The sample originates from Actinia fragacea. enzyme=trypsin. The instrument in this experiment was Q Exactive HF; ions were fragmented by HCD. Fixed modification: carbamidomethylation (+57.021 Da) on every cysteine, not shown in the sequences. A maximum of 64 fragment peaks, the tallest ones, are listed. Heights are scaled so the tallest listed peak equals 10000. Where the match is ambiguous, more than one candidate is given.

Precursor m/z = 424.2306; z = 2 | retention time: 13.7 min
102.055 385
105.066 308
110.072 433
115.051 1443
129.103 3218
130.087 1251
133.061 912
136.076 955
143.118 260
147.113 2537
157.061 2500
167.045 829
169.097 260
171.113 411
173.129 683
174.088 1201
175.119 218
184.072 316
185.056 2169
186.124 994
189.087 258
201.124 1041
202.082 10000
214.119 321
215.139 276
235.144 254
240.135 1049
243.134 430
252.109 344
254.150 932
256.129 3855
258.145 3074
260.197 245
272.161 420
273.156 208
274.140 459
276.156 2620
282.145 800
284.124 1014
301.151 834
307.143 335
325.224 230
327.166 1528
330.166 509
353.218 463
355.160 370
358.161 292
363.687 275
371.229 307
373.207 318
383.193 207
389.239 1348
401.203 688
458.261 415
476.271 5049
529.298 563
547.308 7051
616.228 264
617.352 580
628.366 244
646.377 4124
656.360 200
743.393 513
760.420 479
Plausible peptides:
1) SNVASLEK [very strong, 99%]
Monoisotopic mass: 846.4447 Da
Precursor error: +2.3 ppm
Backbone bonds with an ion: 7 of 7
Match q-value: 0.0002
From protein: Myosin-10-like (LOC116307794, A0A6P8J216)
Protein positions: 1429-1436
Order not shown by the fragments: none
Ion assignments:
102.055 imm E
129.103 y(1)-H2O
130.087 y(1)-NH3
143.118 int(VA-CO)
147.113 y(1)
171.113 int(VA)
173.129 int(SL-CO)
174.088 a(2)
184.072 b(2)-H2O
185.056 b(2)-NH3
186.124 int(NV-CO)
201.124 int(SL)
202.082 b(2)
214.119 int(NV)
215.139 int(LE-CO)
243.134 int(LE)
254.150 int(ASL-H2O)
258.145 y(2)-H2O
272.161 int(ASL)
273.156 a(3)
276.156 y(2)
284.124 b(3)-NH3
301.151 b(3)
330.166 int(SLE)
355.160 b(4)-NH3
371.229 y(3)-H2O
389.239 y(3)
401.203 int(ASLE)
458.261 y(4)-H2O
476.271 y(4)
529.298 y(5)-H2O
547.308 y(5)
628.366 y(6)-H2O
646.377 y(6)
743.393 y(7)-NH3
760.420 y(7)